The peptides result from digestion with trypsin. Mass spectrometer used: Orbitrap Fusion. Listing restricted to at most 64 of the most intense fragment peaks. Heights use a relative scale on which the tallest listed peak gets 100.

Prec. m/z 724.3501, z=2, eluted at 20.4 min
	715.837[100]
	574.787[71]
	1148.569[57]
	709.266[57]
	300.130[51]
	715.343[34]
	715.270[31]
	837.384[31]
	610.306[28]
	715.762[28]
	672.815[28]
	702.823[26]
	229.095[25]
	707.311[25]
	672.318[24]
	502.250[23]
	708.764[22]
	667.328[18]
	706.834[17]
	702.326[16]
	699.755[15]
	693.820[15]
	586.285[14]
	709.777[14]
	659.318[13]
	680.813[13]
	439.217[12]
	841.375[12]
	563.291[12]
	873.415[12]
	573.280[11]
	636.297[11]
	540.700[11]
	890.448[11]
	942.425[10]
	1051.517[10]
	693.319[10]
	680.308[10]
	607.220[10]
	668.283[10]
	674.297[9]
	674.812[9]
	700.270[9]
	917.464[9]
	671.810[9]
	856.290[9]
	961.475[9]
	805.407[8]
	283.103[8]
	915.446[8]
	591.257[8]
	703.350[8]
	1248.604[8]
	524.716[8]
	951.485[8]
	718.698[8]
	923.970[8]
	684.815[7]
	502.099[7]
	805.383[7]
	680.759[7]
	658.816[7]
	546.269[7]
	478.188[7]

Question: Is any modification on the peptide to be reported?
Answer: Negative.

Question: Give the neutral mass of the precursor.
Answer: Mass (neutral) 1446.686 Da, computed as (m/z − 1.00728) × 2.

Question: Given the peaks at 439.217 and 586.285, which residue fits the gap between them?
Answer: Observed difference: 147.068. Matching residue: phenylalanine (F). Residue mass: 147.068.

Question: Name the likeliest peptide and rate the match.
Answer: NNAPTINHFYEK 0.99

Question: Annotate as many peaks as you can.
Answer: 439.217 -> y3 | 586.285 -> y4 | 837.384 -> y6 | 1051.517 -> y8 | 1148.569 -> y9 | 574.787 -> y9²⁺ | 610.306 -> y10²⁺ | 667.328 -> y11²⁺ | 229.095 -> b2 | 300.130 -> b3 | 658.816 -> y11-NH3²⁺ | 283.103 -> b3-NH3 | 715.343 -> p-H2O²⁺ | 715.837 -> p-NH3²⁺ | 563.291 -> int. PTINH